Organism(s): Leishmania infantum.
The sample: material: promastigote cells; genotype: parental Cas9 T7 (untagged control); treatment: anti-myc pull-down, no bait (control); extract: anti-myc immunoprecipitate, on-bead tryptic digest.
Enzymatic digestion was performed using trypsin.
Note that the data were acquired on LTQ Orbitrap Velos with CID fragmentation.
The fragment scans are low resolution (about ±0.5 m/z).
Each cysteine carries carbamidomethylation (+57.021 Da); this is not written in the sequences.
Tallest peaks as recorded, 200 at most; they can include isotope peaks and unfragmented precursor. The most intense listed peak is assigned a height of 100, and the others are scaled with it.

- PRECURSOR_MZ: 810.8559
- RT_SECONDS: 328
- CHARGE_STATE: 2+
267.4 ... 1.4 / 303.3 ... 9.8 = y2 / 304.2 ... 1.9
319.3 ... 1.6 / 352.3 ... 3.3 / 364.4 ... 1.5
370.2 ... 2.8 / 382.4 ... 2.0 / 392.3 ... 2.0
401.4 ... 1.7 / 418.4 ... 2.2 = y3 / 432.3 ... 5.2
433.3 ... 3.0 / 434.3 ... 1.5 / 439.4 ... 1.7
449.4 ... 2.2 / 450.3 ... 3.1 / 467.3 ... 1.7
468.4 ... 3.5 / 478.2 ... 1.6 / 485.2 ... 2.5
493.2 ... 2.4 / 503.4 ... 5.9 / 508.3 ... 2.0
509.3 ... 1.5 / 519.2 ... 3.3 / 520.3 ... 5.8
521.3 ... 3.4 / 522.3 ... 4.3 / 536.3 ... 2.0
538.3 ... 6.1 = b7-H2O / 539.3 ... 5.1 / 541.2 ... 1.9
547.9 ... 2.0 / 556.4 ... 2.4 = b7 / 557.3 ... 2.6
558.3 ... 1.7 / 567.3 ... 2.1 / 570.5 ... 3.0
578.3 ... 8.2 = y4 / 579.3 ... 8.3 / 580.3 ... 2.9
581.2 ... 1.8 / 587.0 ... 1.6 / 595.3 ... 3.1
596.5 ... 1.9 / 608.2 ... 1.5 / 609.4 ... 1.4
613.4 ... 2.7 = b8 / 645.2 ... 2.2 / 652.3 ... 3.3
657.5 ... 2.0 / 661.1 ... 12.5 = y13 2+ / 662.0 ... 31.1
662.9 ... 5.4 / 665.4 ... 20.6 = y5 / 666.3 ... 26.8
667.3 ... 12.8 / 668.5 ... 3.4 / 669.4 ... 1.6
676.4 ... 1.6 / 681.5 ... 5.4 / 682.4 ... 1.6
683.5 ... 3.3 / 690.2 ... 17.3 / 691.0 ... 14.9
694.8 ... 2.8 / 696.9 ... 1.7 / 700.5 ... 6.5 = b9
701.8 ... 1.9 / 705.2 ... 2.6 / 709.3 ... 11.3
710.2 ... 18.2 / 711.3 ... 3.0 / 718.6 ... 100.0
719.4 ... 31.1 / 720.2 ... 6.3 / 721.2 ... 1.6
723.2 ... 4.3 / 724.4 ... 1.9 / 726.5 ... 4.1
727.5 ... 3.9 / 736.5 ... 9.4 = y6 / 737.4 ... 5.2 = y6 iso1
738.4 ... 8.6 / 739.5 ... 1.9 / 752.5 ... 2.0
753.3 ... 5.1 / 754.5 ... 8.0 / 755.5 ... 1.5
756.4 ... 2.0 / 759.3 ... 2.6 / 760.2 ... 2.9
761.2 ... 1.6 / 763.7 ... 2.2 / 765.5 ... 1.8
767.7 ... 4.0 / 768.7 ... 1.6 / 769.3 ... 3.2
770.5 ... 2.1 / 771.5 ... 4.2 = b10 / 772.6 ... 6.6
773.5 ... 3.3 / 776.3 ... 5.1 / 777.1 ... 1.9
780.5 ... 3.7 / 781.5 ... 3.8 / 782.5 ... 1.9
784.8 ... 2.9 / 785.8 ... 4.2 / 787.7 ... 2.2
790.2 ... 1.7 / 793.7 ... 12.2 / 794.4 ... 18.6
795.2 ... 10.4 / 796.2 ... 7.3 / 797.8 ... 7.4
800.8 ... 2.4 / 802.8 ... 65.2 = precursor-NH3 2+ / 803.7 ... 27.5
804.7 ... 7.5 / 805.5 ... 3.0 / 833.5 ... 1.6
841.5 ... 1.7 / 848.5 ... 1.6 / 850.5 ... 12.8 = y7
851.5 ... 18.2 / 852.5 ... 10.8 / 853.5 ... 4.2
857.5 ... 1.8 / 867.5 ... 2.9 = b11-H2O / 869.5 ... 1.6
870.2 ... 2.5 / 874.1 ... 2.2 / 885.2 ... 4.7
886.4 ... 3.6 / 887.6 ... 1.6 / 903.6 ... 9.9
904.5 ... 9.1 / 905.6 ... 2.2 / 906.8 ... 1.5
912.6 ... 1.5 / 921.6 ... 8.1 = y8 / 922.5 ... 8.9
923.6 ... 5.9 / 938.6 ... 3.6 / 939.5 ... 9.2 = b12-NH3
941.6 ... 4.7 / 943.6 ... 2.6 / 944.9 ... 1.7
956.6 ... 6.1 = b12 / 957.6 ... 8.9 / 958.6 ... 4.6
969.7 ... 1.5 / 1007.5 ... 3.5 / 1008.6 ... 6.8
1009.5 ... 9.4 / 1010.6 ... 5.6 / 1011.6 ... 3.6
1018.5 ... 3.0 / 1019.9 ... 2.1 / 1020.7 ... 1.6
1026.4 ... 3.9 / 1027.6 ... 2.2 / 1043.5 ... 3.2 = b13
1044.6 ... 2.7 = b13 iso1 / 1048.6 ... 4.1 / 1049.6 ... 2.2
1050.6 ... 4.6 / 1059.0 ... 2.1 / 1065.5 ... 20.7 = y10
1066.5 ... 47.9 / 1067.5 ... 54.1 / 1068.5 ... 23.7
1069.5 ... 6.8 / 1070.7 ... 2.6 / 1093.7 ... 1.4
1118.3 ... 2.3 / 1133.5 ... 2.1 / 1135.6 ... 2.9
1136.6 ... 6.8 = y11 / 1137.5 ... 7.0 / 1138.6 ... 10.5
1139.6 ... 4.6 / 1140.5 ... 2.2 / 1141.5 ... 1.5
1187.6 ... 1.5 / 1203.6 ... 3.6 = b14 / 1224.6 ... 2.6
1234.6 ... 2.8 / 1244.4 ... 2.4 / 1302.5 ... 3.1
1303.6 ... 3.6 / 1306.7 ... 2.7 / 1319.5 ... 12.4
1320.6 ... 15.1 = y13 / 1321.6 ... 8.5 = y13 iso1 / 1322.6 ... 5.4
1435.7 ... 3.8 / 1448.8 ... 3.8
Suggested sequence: SVGGPSAGSANASCDQR (99%)
PTMs: only the fixed ones | Theoretical neutral mass: 1619.6958 Da | Bonds covered: 11 of 16 | Taxon: Leishmania infantum | Precursor neutral mass: 1619.697 Da | Residues whose order the peaks leave open: S1-G4, P5-S6, Q16-R17